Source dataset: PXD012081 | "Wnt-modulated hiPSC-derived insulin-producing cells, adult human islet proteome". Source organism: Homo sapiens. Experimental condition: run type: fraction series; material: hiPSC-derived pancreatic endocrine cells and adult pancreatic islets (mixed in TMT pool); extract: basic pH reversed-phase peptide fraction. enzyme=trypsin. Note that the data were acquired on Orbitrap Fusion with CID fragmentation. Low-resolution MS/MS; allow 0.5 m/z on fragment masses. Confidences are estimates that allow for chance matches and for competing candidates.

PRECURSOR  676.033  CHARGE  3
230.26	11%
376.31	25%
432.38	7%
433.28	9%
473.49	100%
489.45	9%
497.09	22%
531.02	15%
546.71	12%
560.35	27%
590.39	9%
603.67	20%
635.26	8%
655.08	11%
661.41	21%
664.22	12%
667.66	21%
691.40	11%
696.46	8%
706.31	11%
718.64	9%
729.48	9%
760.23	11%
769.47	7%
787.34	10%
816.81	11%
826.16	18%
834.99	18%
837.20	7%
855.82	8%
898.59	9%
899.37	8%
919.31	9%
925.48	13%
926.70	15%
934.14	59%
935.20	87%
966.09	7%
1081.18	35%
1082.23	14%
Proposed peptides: {"[+229.1629]-SGFNAMEDAQTLRK[+229.1629]": 0.99}
Modified residues: a TMT 6/10/11-plex tag on the N-terminus and a TMT 6/10/11-plex tag on K14 | Molecular formula: C81[13C]8H146N22[15N]2O27S | Share of listed intensity explained: 38% | Bond coverage: 8 of 13 | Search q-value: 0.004 | Protein: Annexin A4 (ANXA4, P09525) | Cleavage: one end was not made by the enzyme | Residues whose order the peaks leave open: G2-N4, A9-T11, L12-R13
Fragment assignments:
| m/z | ion |
|---|---|
| 376.31 | y1 |
| 473.49 | y6(2+) |
| 531.02 | y7(2+) |
| 696.46 | y10(2+) |
| 855.82 | y13(2+) |
| 635.26 | b4 |
| 706.31 | b5 |
| 837.20 | b6 |
| 1081.18 | b8 |
| 691.40 | b11(2+) |
| 826.16 | b13(2+) |
| 729.48 | y4-NH3 |
| 816.81 | b13-H2O(2+) |
| 1082.23 | b8 iso1 |